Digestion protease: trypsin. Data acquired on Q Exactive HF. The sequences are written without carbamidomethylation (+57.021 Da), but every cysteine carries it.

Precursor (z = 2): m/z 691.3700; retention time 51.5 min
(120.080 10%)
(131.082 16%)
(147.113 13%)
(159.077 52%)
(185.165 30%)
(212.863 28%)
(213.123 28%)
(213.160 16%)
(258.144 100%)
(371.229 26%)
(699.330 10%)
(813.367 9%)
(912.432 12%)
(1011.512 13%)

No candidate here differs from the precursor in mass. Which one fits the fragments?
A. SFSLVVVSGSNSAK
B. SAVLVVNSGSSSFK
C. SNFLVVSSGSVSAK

SAVLVVNSGSSSFK, option B. Matching the b and y ions to the spectrum gives 1 for A, 8 for B and 1 for C.

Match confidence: near certain
Peak identities: imm F at 120.08, a2 at 131.08, y1 at 147.11, b2 at 159.08, internal-VL-CO at 185.17, internal-VL at 213.16, b3 at 258.14, b4 at 371.23, y7 at 699.33, y8 at 813.37, y9 at 912.43, y10 at 1011.51